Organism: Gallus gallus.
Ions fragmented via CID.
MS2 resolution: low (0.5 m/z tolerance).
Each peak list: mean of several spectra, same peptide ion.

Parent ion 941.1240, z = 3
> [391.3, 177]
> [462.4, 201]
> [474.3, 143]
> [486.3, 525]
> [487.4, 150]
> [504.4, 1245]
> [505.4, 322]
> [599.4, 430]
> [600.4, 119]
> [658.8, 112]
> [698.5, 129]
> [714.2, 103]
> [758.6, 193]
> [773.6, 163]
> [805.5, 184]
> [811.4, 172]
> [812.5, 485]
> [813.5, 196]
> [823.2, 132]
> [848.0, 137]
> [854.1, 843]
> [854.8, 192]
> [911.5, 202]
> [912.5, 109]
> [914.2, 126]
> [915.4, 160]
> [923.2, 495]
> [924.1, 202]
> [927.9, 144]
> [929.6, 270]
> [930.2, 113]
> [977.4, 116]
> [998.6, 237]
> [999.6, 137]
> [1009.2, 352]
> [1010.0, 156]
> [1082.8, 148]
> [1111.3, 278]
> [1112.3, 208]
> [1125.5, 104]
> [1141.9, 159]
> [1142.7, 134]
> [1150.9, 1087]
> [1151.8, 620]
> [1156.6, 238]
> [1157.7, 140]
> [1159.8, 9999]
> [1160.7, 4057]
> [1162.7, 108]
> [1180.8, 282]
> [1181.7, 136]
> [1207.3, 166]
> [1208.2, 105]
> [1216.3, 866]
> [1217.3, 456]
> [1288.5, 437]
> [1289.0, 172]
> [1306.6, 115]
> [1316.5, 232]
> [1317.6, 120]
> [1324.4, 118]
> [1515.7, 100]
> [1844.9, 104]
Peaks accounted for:
* 462.4 = y(4)
* 486.3 = b(4)-H2O
* 487.4 = b(4)-H2O isotope
* 504.4 = b(4)
* 505.4 = b(4) isotope
* 599.4 = y(5)
* 600.4 = y(5) isotope
* 812.5 = y(7)
* 813.5 = y(7) isotope
* 854.1 = y(24)^3+
* 911.5 = y(8)
* 912.5 = y(8) isotope
* 923.2 = y(17)^2+
* 998.6 = y(9)
* 999.6 = y(9) isotope
* 1009.2 = y(19)^2+
* 1111.3 = y(21)^2+
* 1150.9 = y(22)-H2O^2+
* 1156.6 = y(11)
* 1157.7 = y(11) isotope
* 1159.8 = y(22)^2+
* 1180.8 = b(22)^2+
* 1216.3 = y(23)^2+
* 1316.5 = y(12)
* 1317.6 = y(12) isotope
Candidate: FDKLPGFGDSIEAQC[Carbamidomethyl]GTSVNVHSSLR
Match probability: 99%
Modified residues: carbamidomethylation on C15 | Calculated mass: 2820.3501 Da | Matched intensity: 65%